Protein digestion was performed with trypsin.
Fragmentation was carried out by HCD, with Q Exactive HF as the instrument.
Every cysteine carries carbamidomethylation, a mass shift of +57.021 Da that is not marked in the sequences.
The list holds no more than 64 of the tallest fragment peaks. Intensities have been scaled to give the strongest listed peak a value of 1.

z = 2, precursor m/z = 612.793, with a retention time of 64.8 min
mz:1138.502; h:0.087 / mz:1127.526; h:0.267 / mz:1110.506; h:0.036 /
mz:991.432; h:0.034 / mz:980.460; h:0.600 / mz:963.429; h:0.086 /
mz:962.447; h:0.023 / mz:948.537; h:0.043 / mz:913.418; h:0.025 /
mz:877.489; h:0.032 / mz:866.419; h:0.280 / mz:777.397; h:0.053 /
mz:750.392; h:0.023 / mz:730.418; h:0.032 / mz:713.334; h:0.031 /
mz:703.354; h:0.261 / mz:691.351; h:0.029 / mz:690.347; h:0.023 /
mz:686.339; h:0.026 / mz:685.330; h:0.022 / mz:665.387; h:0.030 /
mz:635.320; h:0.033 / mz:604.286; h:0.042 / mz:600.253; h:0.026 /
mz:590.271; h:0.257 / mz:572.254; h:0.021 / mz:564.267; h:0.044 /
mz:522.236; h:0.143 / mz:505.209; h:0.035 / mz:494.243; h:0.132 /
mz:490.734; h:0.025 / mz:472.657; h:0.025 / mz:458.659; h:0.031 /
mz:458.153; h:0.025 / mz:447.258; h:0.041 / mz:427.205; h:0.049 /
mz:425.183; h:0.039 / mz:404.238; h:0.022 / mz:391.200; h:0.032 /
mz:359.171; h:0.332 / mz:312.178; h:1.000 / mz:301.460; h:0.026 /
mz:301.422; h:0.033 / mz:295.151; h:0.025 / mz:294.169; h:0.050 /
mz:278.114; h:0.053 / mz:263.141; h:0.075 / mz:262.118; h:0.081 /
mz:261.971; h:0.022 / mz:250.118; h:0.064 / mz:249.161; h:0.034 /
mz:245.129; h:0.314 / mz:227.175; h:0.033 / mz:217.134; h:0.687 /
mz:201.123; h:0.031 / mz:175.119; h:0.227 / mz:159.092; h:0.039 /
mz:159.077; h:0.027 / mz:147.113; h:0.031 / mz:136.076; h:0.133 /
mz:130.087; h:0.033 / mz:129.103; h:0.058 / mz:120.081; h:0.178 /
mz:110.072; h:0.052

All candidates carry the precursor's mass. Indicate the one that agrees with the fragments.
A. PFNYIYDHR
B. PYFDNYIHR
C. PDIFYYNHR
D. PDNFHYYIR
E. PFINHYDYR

Selected: A, PFNYIYDHR. The number of matched b and y ions is 15 for A, 5 for B, 6 for C, 3 for D and 6 for E.

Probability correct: 99%
Ions assigned: 110.072 immonium H, 120.081 immonium F, 136.076 immonium Y, 175.119 y1, 217.134 a2, 245.129 b2, 250.118 int. NY-CO, 262.118 int. FN, 278.114 int. NY, 294.169 y2-H2O, 295.151 y2-NH3, 312.178 y2, 359.171 b3, 391.200 int. NYI, 425.183 int. FNY, 427.205 y3, 490.734 y7(2+), 494.243 a4, 505.209 b4-NH3, 522.236 b4, 564.267 y8(2+), 572.254 y4-H2O, 590.271 y4, 604.286 p-NH3(2+), 635.320 b5, 703.354 y5, 866.419 y6, 913.418 b7, 962.447 y7-H2O, 963.429 y7-NH3, 980.460 y7, 1110.506 y8-NH3, 1127.526 y8